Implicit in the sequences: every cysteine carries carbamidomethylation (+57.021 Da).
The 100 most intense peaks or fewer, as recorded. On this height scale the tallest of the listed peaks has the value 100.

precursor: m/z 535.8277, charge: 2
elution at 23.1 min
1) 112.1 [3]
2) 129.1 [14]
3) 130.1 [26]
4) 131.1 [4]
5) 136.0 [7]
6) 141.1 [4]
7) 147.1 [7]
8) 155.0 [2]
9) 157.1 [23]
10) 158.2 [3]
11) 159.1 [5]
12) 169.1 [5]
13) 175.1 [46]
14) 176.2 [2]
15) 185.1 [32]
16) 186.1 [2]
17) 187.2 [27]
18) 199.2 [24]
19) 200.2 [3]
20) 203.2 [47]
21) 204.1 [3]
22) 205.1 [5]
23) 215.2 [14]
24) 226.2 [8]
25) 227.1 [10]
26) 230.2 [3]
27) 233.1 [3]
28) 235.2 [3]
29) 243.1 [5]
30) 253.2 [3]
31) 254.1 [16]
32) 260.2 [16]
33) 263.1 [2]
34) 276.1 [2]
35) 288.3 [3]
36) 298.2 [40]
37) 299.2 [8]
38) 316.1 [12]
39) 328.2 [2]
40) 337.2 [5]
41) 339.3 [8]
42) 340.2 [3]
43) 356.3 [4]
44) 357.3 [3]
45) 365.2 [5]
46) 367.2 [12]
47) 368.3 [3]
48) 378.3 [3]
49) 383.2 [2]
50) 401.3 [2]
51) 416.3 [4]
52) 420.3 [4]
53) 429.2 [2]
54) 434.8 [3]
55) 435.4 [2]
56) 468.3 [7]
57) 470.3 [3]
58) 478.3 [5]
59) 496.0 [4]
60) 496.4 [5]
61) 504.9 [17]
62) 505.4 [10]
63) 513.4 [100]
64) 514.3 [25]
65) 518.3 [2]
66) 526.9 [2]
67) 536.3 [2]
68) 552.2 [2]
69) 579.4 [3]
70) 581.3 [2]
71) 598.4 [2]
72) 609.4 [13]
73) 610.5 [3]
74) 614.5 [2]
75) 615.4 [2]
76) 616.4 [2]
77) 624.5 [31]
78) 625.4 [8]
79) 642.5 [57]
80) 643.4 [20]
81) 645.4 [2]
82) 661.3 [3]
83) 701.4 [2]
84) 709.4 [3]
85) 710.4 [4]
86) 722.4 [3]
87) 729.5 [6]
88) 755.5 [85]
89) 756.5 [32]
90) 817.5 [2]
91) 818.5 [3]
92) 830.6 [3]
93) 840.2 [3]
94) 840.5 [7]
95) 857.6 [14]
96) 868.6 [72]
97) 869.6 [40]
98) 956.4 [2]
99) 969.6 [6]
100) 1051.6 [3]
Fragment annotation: y1 (147.1), y2 (260.2), y4 (416.3), y5 (513.4), y6 (642.5), y7 (755.5), y8 (868.6), y9 (969.6), b2 (203.2), b3 (316.1), b4 (429.2), y1-18 (129.1), y1-17 (130.1), y5-17 (496.4), b2-18 (185.1), b3-18 (298.2), a2 (175.1), a3 (288.3), a4 (401.3), y5+i (514.3), y6+i (643.4), y7+i (756.5), y8+i (869.6)
Peptide matches:
1. TTLIEPGVIK | 99%
PTMs: none
Calculated mass: 1069.6383 Da
Precursor mass error: +2.4 ppm
Explained intensity: 61%
Cleavages seen: 8 of 9
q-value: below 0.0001
From protein: Short-chain dehydrogenase/reductase SDR (Nmar_1321, A9A2H8)
Neutral mass: 1069.641 Da
Residues whose order the peaks leave open: G7-V8

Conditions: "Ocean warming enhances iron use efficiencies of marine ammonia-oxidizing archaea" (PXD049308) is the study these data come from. Organism(s): Nitrosopumilus maritimus SCM1. Recorded for this sample: strain: SCM1; material: whole cells; medium: trace metal clean medium with 1 mM ammonia. Peptides were produced with trypsin as the protease. These spectra were measured on Orbitrap Fusion. Fragment masses are of low resolution, good to about 0.5 m/z.